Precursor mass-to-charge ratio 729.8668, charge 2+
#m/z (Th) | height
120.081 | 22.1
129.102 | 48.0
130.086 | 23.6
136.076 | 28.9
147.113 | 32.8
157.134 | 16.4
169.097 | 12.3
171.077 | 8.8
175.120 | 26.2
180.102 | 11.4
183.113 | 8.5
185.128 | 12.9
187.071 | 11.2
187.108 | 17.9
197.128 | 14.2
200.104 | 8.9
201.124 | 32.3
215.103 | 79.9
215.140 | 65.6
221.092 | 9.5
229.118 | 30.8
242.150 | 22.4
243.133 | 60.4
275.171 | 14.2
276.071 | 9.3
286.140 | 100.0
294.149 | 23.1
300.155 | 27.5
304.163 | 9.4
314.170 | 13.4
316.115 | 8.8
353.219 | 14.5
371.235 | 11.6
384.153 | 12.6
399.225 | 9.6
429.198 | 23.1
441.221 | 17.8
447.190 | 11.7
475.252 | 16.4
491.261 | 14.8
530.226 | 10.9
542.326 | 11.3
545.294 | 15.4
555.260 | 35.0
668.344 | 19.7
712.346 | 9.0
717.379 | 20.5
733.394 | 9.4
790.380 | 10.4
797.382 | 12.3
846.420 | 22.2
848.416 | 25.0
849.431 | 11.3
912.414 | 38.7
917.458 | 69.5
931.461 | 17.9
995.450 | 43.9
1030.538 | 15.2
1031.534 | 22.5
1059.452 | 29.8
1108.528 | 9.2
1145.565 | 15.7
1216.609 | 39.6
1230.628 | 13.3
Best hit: LEADIAELEAEGAK
Estimated confidence: low, 50%
Other possibilities: LEADLAELEAEGAK [low, 50%]
Peaks accounted for, assuming the first: 129.102 -> y1-H2O, 130.086 -> y1-NH3, 147.113 -> y1, 201.124 -> y2-NH3, 215.140 -> a2, 243.133 -> b2, 275.171 -> y3, 300.155 -> int. ADI, 314.170 -> b3, 316.115 -> int. EAD, 429.198 -> b4, 475.252 -> y5, 717.379 -> y7, 846.420 -> y8, 917.458 -> y9, 1030.538 -> y10, 1145.565 -> y11, 1216.609 -> y12
Another precursor seems to contribute: VDALM[+15.9949]DEINFM[+15.9949]K [z=2] - 215.103 -> b2, 286.140 -> b3, 294.149 -> y2, 399.225 -> b4, 555.260 -> y4, 668.344 -> y5, 797.382 -> y6, 912.414 -> y7, 1059.452 -> y8

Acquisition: Proteins were cut into peptides with trypsin. Instrument: Q Exactive HF; fragmentation: HCD.